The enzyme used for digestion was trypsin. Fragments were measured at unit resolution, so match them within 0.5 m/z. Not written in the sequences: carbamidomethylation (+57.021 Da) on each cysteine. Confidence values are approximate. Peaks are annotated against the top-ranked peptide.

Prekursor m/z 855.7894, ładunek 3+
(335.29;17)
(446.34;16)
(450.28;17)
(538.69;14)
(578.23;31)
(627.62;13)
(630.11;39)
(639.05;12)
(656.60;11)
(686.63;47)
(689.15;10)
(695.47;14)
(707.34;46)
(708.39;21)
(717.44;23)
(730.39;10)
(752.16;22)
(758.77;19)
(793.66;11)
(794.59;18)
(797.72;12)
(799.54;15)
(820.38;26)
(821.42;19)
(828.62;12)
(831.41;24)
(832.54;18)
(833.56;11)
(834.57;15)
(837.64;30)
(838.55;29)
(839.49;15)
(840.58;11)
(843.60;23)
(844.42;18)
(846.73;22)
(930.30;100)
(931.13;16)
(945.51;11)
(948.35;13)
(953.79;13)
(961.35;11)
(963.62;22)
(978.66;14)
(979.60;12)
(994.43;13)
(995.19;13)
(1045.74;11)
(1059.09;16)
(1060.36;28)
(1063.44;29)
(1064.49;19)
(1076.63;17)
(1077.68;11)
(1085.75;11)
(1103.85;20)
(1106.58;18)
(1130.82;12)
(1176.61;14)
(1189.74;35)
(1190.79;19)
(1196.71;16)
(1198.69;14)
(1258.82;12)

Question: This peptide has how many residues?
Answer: 22 residues.

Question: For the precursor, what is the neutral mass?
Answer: 2564.346 Da, i.e. (m/z − 1.00728) × 3.

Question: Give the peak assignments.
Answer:
y2 +CR: 335.29
y3 +D: 450.28
y4 +Q: 578.23
y5 +E: 707.34
y6 +L: 820.38
y7 +Q: 948.35
y8 +D: 1063.44
y9 +L: 1176.61
b9: 963.62
b10 +L: 1076.63
b11 +I: 1189.74
b12++ +S: 639.05
b13++ +L: 695.47
b14++ +L: 752.16
b17++ +DQL: 930.30
b19++ +EQ: 1059.09
b9-H2O: 945.51
b12-H2O++: 630.11
b13-H2O++: 686.63
y5 isotope: 708.39
y8 isotope: 1064.49
b10 isotope: 1077.68
b11 isotope: 1190.79

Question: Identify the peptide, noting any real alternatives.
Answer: LPTPELAQLLISLLDQLEQDCR, probability 0.99

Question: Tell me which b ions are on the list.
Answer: b9, b10, b11, b12, b13, b14, b17 and b19.

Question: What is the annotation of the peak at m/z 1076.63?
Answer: m/z 1076.63 = b10; the first 10 residues (LPTPELAQLL), charge 1+.

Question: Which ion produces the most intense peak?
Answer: What appears at m/z 930.30 is b17++, namely the first 17 residues (LPTPELAQLLISLLDQL), charge 2+.

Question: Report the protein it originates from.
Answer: C2 domain-containing protein (A0A8W8J0S9), residues 751 to 772; number of other genes with the same peptide: 3.